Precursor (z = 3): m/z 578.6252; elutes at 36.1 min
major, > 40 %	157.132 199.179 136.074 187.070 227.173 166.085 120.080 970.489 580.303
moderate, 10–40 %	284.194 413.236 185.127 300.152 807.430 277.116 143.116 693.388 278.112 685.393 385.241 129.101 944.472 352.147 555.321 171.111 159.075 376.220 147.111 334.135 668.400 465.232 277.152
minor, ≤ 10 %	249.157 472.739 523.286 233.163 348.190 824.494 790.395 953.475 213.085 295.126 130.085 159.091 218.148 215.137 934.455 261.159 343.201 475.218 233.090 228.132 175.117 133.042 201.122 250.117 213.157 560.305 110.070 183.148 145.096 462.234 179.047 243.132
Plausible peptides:
1. GLQAFC[Carbamidomethyl]IPGSVADDRK (confidence 0.70)
Peak assignments: 120.080: imm. F, 129.101: y1-H2O, 130.085: y1-NH3, 133.042: imm. C(cam), 143.116: a2, 147.111: y1, 171.111: b2, 472.739: y9++

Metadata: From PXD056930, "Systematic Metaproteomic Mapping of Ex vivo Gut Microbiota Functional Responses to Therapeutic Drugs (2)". Recorded for this sample: organism: human gut metagenome; material: feces (ex vivo cultured gut microbiota). Digestion was done with trypsin. The measurements used Orbitrap Exploris 480 as the mass spectrometer and HCD for fragmentation.